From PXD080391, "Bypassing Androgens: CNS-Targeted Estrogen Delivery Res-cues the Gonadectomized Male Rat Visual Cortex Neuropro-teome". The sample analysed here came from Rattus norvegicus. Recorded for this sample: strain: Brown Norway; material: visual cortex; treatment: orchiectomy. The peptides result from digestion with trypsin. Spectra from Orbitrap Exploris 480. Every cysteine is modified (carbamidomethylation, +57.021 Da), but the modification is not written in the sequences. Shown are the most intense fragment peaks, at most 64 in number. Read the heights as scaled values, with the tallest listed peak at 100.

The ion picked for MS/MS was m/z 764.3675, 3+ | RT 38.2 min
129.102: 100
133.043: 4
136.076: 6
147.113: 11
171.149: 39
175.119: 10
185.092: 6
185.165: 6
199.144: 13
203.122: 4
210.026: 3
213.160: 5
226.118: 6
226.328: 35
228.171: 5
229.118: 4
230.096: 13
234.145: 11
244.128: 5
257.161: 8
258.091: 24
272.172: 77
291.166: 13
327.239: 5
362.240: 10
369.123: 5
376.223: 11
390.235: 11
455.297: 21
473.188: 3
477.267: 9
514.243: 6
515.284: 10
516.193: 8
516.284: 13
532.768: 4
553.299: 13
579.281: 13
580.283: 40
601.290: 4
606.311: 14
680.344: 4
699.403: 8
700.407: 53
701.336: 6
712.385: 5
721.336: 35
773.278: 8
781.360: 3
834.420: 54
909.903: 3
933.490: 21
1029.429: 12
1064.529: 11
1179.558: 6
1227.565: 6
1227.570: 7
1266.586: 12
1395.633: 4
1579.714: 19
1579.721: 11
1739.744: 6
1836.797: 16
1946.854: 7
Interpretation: VVKQPCPSESDMVIDEDKSK [0.99]
Mods: only the fixed ones
Calculated mass: 2290.0821 Da
Mass error: -0.6 ppm
Bonds covered: 17 of 19
Taxon: Rattus norvegicus
Order not shown by the fragments: P7-S8
Explained peaks: y1 at 147.113; y2 at 234.145; y3 at 362.240; y4 at 477.267; y5 at 606.311; y6 at 721.336; y7 at 834.420; y8 at 933.490; y9 at 1064.529; y9²⁺ at 532.768; y10 at 1179.558; y11 at 1266.586; y12 at 1395.633; y14 at 1579.714; y15 at 1739.744; y16 at 1836.797; b2 at 199.144; b3 at 327.239; b4 at 455.297; b6 at 712.385; b11 at 1227.565; y1-H2O at 129.102; y14-H2O²⁺ at 781.360; y16-H2O²⁺ at 909.903; y17-H2O at 1946.854; a2 at 171.149; internal IDED at 473.188; internal KQPC at 514.243; internal PSESD at 516.193; immonium C(cam) at 133.043